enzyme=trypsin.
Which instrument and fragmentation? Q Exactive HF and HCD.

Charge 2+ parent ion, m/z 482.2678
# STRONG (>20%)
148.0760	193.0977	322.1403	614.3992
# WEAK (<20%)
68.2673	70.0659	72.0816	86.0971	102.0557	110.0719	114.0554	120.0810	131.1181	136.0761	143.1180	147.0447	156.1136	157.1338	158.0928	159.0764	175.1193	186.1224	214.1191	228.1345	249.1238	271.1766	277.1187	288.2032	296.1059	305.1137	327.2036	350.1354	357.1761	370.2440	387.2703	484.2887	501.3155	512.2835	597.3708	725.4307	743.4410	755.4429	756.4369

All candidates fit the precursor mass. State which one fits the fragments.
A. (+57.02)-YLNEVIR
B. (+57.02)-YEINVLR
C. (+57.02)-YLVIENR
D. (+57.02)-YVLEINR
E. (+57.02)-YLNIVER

(+57.02)-YEINVLR, listed as B. b and y ions that find a matching peak: 4 for A, 7 for B, 2 for C, 2 for D and 2 for E.

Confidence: 85%
Peak assignments:
72.0816	V immonium
86.0971	L/I immonium
102.0557	E immonium
136.0761	Y immonium
158.0928	y1-NH3
175.1193	y1
186.1224	NV-CO internal
193.0977	a1
214.1191	NV internal
228.1345	IN internal
271.1766	y2-NH3
288.2032	y2
322.1403	a2
327.2036	INV internal
350.1354	b2
357.1761	EIN internal
370.2440	y3-NH3
387.2703	y3
484.2887	y4-NH3
501.3155	y4
597.3708	y5-NH3
614.3992	y5
725.4307	y6-H2O
743.4410	y6